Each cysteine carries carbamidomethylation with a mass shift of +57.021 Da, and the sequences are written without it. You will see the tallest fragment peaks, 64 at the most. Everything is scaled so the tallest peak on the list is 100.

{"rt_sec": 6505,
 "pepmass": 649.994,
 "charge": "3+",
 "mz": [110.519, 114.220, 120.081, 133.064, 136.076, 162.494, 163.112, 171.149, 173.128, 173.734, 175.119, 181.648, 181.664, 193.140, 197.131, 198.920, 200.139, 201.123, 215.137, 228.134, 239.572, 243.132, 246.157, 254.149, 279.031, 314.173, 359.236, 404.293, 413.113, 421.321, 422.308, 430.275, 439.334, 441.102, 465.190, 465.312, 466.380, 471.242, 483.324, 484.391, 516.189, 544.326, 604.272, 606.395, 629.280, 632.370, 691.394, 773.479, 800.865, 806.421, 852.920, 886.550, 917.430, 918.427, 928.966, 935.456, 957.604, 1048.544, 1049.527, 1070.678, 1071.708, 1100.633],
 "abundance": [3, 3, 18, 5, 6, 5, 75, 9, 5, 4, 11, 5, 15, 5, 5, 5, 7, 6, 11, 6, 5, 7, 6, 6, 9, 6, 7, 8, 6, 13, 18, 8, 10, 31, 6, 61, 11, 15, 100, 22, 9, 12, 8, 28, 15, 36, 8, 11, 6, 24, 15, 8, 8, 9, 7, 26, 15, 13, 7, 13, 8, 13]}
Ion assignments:
y1 +R 175.119
y2 +A 246.157
y3 +I 359.236
y4 +A 430.275
y5 +N 544.326
y6 +F 691.394
y7 +D 806.421
y8 +E 935.456
y9 +I 1048.544
y8-H2O 917.430
y8-NH3 918.427
b3-H2O 254.149
imm. F 120.081
Hits:
* ASLPSSDEIIEDFNAIAR: 0.99
Modified residues: none | Share of listed intensity explained: 18% | Protein: CRISPR system Cms endoribonuclease Csm3 (csm3, P9WJF9) | Protein positions: 169-186 | Organism: Mycobacterium tuberculosis | Measured neutral mass: 1946.960 Da | Stretches of unproven order: A1-I9

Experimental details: Biological source: Mycobacterium tuberculosis H37Rv. The study uses induction of the ribosome-stalling toxin VapC4 in Mycobacterium tuberculosis to find newly synthesized proteins and help annotate open reading frames. A vapC4 expression plasmid was induced (or not) with anhydrotetracycline in a parental strain and a vapBC4 deletion strain, and nascent proteins were labelled and enriched. Peptides were generated by digestion with trypsin. MS instrument: Orbitrap Eclipse.